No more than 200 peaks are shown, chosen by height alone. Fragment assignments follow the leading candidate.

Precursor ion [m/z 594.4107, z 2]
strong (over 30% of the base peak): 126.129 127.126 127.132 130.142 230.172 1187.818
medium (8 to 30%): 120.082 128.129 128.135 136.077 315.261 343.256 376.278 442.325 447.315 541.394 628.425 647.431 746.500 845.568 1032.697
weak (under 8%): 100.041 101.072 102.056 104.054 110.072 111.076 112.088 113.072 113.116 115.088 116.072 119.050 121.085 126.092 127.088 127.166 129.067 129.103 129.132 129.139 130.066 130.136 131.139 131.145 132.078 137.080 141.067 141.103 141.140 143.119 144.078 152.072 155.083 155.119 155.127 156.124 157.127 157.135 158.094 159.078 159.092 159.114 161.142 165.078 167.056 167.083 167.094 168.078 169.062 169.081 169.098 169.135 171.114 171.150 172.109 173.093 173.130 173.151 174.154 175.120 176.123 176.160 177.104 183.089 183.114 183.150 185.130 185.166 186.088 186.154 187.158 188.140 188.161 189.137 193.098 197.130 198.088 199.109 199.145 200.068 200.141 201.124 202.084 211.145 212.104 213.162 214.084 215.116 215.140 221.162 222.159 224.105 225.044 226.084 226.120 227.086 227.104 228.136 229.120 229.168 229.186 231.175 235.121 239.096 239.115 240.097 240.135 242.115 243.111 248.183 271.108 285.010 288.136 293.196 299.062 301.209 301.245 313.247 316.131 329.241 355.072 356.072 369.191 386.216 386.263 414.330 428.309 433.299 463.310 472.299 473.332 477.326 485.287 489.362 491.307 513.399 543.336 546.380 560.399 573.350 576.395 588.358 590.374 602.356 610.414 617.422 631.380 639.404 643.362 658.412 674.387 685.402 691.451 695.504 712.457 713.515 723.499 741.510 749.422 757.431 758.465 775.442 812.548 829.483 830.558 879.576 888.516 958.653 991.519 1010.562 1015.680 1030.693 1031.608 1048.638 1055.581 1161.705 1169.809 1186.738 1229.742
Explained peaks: 376.278 y1, 447.315 y2, 560.399 y3, 647.431 y4, 746.500 y5, 845.568 y6, 343.256 b1, 442.325 b2, 541.394 b3, 628.425 b4, 741.510 b5, 812.548 b6, 610.414 b4-H2O, 723.499 b5-H2O, 315.261 a1, 414.330 a2, 513.399 a3, 713.515 a5, 1187.818 precursor, 230.172 intact tag, 126.129 tag reporter, 127.126 tag reporter, 127.132 tag reporter, 128.129 tag reporter, 128.135 tag reporter, 129.132 tag reporter, 129.139 tag reporter, 130.136 tag reporter, 130.142 tag reporter, 131.139 tag reporter, 131.145 tag reporter, 231.175 intact tag isotope
Candidate: [+229.1629]-LVVSIAK[+229.1629]
Reliability: 99%
Modified residues: a TMT 6/10/11-plex tag on the N-terminus and a TMT 6/10/11-plex tag on K7; Explained intensity: 73%

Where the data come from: Organism of origin: Cupriavidus necator H16. Conditions of this sample: strain: H16; material: cells. Proteins were digested with trypsin. Instrument for these spectra: Q Exactive. Charge deconvolution was applied to those fragments whose charge was readable.